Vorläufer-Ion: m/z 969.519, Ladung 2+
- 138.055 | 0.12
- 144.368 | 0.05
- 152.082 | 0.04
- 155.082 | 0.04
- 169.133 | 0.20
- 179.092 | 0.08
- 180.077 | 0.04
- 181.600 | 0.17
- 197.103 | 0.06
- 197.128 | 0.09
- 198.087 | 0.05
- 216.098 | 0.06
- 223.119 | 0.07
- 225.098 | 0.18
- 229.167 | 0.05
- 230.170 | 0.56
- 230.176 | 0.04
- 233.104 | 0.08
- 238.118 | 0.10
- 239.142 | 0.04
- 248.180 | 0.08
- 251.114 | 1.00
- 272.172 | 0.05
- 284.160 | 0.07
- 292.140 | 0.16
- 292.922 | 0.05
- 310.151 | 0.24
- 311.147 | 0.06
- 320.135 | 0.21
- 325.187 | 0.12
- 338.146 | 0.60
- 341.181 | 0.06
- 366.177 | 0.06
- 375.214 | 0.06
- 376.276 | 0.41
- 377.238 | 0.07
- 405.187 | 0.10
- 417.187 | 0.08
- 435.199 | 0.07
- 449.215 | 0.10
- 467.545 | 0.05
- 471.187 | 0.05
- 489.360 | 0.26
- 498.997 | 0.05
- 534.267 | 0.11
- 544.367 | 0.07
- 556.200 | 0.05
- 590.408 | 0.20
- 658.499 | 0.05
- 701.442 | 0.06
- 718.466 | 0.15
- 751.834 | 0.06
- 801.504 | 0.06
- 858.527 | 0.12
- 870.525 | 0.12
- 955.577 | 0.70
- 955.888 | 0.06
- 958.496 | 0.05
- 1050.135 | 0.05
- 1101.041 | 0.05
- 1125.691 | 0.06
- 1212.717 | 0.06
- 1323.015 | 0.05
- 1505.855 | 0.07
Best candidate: (+42.01)-AHSPVQSGLPGM(+15.99)QTLK(+229.16) - very high, 98%
Molecular formula: C81[13C]4H141N22[15N]O26S
Calculated monoisotopic mass: 1937.0243 Da
Protein match: Serine/threonine-protein kinase 24 (Stk24, B0LT89)
Position in protein: 2-17
Taxon: Rattus norvegicus
Measured neutral mass: 1937.023 Da
Residues whose order the peaks leave open: A1-H2, Q6-M12
Assigned peaks: b2+ 251.114 | y7-CH4SO+ 955.577 | b3+ 338.146 | whole tag 230.170 | y1+ 376.276 | y2+ 489.360 | a3+ 310.151 | b3-H2O+ 320.135 | internal PV-CO 169.133 | y3+ 590.408 | internal HS 225.098 | y4+ 718.466 | internal PVQ 325.187 | y6-CH4SO+ 858.527 | b5+ 534.267 | internal PV 197.128 | b4-H2O+ 417.187 | b2-H2O+ 233.104 | a2+ 223.119 | b4+ 435.199 | internal SPV 284.160 | internal HS-CO 197.103 | y4-NH3+ 701.442 | internal QS 216.098 | y10-CH4SO+ 1212.717 | y5-CH4SO+ 801.504 | internal QS-H2O 198.087 | internal PG 155.082

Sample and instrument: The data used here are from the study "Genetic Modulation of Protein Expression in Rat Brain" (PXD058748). Sample species: Rattus norvegicus. The sample: material: whole brain. Digestion was done with trypsin. Precursors were fragmented using HCD; instrument: Orbitrap Fusion.